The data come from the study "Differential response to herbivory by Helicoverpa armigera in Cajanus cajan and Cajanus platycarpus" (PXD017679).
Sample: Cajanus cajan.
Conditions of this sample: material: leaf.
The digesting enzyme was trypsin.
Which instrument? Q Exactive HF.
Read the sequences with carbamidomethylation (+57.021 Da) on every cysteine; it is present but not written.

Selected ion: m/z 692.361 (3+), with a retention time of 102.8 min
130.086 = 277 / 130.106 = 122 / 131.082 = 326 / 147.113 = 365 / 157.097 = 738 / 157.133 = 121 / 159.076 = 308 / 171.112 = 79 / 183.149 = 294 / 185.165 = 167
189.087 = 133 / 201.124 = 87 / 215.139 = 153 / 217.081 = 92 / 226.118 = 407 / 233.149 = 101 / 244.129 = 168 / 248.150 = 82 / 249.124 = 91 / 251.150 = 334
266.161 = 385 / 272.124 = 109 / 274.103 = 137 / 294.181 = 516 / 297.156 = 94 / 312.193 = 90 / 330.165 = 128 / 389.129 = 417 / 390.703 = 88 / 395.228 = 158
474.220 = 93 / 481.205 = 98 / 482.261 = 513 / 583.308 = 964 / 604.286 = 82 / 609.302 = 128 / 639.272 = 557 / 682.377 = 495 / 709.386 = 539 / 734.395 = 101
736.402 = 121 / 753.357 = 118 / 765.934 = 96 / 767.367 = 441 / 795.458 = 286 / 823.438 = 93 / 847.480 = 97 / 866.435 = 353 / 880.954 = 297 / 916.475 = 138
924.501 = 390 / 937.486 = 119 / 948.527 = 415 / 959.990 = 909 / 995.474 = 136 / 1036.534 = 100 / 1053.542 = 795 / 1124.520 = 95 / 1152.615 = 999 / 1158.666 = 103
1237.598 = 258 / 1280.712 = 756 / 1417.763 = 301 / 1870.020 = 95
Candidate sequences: {"GVSADDIHKVEELVTSTFK": "99%"}
Mods: none | Calculated mass: 2074.0582 Da | Intensity explained: 71% | Bond coverage: 17 of 18 | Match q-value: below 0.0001 | From protein: Peptidase M16C associated domain-containing protein (KK1_033364, A0A151RRD0) | Residues: 463-481 | Taxon: Cajanus cajan | Neutral mass: 2074.061 Da | Order taken from the database: G1-V2
Ion assignments:
| m/z | ion |
|---|---|
| 130.086 | y1-17 |
| 131.082 | int. SA-28 |
| 147.113 | y1 |
| 157.097 | b2 |
| 159.076 | int. SA |
| 189.087 | int. TS |
| 201.124 | int. VT |
| 226.118 | b3-18 |
| 244.129 | b3 |
| 249.124 | int. TF |
| 251.150 | int. IH |
| 266.161 | int. HK |
| 274.103 | int. SAD |
| 294.181 | y2 |
| 297.156 | b4-18 |
| 389.129 | int. SADD |
| 395.228 | y3 |
| 481.205 | int. DDIH |
| 482.261 | y4 |
| 583.308 | y5 |
| 682.377 | y6 |
| 709.386 | y12^2+ |
| 765.934 | y13^2+ |
| 795.458 | y7 |
| 823.438 | y14^2+ |
| 880.954 | y15^2+ |
| 916.475 | y16^2+ |
| 924.501 | y8 |
| 959.990 | y17^2+ |
| 1053.542 | y9 |
| 1152.615 | y10 |
| 1280.712 | y11 |
| 1417.763 | y12 |